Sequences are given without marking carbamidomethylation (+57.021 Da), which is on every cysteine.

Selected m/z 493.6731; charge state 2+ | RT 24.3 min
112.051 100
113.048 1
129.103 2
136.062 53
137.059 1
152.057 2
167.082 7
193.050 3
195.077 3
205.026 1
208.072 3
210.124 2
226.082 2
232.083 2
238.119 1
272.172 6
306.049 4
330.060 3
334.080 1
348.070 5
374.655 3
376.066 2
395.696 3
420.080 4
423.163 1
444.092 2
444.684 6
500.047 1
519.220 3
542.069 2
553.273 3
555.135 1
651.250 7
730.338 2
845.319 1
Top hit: AS[Phospho]PPDS[Phospho]PR
Estimated confidence: 90%
Modified residues: phosphorylation on S2 and phosphorylation on S6
Calculated mass: 985.3307 Da
Precursor error: +0.9 ppm
From protein: Regulating synaptic membrane exocytosis protein 1 (RIMS1, Q86UR5)
Residues: 419-426
Taxon: Homo sapiens
Residues whose order the peaks leave open: A1-S2, P4-S6, P7-R8
Ion assignments: b3-H3PO4 238.119, y2 272.172, y6^2 374.655, parent-H3PO4^2 444.684, y5-H3PO4 553.273, y5 651.250

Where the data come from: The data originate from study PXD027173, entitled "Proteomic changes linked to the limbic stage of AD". organism=Homo sapiens. Sample conditions: material: brain tissue, entorhinal cortex; clinical group: Alzheimer's disease (Braak stage III-IV); extract: Fe(III)-IMAC phosphopeptide enrichment. Digested with trypsin. Data were collected with HCD fragmentation on Q Exactive HF.